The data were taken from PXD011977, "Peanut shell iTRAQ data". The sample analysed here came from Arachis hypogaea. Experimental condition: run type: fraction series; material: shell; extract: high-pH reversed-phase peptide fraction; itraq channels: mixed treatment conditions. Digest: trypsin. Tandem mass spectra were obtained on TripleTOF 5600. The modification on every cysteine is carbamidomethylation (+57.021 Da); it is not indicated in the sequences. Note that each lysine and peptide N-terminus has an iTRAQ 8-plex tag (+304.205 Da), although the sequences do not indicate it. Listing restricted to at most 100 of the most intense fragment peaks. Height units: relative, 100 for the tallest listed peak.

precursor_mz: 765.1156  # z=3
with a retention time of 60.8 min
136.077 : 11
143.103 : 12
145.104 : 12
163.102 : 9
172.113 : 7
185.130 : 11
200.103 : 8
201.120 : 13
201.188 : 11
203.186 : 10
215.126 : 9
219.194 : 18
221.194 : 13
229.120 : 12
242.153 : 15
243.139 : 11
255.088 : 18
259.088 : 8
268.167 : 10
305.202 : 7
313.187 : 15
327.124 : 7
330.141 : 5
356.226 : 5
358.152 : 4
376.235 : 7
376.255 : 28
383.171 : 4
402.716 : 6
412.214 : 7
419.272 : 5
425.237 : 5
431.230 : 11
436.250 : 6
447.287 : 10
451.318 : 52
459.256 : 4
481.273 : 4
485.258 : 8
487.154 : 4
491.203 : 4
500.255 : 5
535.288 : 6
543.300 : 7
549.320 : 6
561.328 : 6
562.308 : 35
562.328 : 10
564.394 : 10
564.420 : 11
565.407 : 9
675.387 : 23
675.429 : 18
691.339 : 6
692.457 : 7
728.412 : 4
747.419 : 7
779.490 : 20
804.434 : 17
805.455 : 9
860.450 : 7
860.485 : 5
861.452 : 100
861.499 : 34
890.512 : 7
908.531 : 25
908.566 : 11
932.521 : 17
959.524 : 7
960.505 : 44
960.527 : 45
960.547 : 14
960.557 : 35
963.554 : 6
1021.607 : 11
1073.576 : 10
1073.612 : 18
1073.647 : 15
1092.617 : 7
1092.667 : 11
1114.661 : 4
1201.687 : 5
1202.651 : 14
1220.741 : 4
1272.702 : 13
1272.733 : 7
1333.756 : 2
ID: AADLEGVIQAIESQLK - firm
PTMs: only the fixed ones | Molecular formula: C87[13C]14H173N25[15N]2O32 | Calculated mass: 2292.3150 Da | Precursor mass error: +4.3 ppm | Explained intensity: 43% | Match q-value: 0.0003 | Measured neutral mass: 2292.325 Da
Peak labels: 200.103 [QA internal] | 313.187 [IQA internal] | 376.255 [b1] | 447.287 [b2] | 451.318 [y1] | 562.308 [b3] | 564.394 [y2] | 675.387 [b4] | 675.429 [y3-NH3] | 692.457 [y3] | 779.490 [y4] | 804.434 [b5] | 861.452 [b6] | 890.512 [y5-H2O] | 908.531 [y5] | 959.524 [y15++] | 960.527 [b7] | 1021.607 [y6] | 1073.612 [b8] | 1092.667 [y7] | 1201.687 [b9] | 1272.702 [b10]